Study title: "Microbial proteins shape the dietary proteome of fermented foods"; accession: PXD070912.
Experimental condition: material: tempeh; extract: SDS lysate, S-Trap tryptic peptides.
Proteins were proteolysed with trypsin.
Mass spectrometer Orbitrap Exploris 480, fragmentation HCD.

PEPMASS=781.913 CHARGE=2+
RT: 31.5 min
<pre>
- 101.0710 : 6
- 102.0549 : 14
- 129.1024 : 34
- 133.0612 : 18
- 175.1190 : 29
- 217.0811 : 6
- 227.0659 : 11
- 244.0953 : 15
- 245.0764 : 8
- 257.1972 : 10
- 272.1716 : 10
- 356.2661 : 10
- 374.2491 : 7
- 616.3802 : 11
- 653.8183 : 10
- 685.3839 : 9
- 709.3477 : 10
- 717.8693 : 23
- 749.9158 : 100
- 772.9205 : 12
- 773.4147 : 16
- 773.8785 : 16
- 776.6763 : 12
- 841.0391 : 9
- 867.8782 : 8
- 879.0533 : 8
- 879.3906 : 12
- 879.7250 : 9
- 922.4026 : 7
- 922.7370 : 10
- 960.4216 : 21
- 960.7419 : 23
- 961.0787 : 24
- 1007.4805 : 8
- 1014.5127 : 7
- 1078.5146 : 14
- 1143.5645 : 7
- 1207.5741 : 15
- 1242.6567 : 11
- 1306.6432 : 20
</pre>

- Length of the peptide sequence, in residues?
  It contains 13 residues.

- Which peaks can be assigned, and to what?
  102.0549 -> imm. E, 175.1190 -> y1, 257.1972 -> b2, 356.2661 -> b3, 374.2491 -> y3, 616.3802 -> y5, 653.8183 -> y11++, 685.3839 -> b6, 709.3477 -> y12-NH3++, 717.8693 -> y12++, 749.9158 -> p-CH4SO++, 772.9205 -> p-H2O++, 773.4147 -> p-NH3++, 1007.4805 -> y8, 1078.5146 -> y9, 1143.5645 -> y10-CH4SO, 1207.5741 -> y10, 1306.6432 -> y11

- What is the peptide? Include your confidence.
  KKVEAEM(ox)DLEAKR
Confidence: confident, 99%

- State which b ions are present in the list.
  b2, b3 and b6.

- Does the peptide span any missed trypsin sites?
  3, namely after K1, K2 and K12.

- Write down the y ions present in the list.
  y1, y3, y5, y8, y9, y10, y11 and y12.